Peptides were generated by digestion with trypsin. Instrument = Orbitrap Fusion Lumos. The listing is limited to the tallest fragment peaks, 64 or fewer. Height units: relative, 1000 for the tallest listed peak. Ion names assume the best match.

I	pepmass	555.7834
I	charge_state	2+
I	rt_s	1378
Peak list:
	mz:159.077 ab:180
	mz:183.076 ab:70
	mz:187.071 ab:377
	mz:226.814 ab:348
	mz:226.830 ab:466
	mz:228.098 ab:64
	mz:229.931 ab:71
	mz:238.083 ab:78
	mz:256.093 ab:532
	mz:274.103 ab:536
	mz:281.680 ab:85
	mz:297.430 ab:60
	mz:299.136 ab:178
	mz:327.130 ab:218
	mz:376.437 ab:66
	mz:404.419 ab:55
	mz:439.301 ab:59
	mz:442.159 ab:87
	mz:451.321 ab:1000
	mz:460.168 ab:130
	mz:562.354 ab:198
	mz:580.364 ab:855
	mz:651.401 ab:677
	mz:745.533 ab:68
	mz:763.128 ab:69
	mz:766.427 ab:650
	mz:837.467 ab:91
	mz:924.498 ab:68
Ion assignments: 451.321 is y1, 580.364 is y2, 651.401 is y3, 766.427 is y4, 837.467 is y5, 924.498 is y6, 187.071 is b2, 274.103 is b3, 460.168 is b5, 562.354 is y2-H2O, 256.093 is b3-H2O, 327.130 is b4-H2O, 442.159 is b5-H2O, 159.077 is a2
Putative peptide: ADSADAEK(tmtpro)
Conf.: very high, 99%
Mods: a TMTpro tag on K8 | Monoisotopic mass: 1109.5525 Da | Precursor mass error: -0.2 ppm | Cleavages seen: 6 of 7 | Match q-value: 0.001 | Neutral mass: 1109.552 Da | Residues the ladder does not order: A1-D2